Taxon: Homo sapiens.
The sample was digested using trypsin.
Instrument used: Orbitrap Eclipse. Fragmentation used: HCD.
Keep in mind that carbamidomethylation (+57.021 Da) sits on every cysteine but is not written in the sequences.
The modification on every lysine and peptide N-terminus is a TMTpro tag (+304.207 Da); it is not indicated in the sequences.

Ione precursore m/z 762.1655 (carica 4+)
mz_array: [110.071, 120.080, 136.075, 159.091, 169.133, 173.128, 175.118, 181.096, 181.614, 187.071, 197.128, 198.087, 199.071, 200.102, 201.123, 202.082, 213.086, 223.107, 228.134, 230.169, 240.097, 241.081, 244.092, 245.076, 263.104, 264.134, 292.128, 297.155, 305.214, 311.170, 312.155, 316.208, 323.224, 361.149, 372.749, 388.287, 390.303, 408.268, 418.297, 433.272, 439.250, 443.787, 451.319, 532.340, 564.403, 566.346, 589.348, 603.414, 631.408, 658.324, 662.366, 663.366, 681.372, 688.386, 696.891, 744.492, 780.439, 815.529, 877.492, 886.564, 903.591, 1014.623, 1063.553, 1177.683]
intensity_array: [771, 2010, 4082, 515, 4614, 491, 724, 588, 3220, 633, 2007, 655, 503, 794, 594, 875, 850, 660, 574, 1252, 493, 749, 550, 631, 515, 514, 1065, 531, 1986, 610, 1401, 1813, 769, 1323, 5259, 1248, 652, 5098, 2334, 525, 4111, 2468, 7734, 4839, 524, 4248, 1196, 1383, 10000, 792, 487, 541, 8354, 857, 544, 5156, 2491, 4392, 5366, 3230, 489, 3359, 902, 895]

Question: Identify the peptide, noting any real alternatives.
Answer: INVLAAQYQSLLNSYGEPVDDK, 0.99

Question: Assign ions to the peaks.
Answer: {"136.08": "imm(Y)", "169.13": "int(PV-CO)", "173.13": "int(SL-CO)", "187.07": "int(GE)", "197.13": "int(PV)", "200.10": "int(AQ)", "201.12": "int(SL)", "202.08": "int(NS)", "228.13": "int(LN)", "264.13": "int(QY-CO)", "292.13": "int(QY)", "305.21": "tag ion", "312.16": "int(PVD)", "390.30": "a1", "418.30": "b1", "439.25": "y5^2", "451.32": "y1", "532.34": "b2", "566.35": "y2", "603.41": "a3", "631.41": "b3", "663.37": "y3-H2O", "681.37": "y3", "744.49": "b4", "780.44": "y4", "815.53": "b5", "877.49": "y5", "886.56": "b6", "1014.62": "b7", "1063.55": "y7", "1177.68": "b8"}

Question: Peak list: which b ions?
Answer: b1, b2, b3, b4, b5, b6, b7 and b8.

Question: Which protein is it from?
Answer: Dynamin-1-like protein (DNM1L, O00429), residues 308 to 329.

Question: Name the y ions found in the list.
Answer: y1, y2, y3, y4, y5 and y7.

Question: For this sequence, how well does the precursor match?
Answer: Theory gives m/z 762.1652; the error is then +0.4 ppm.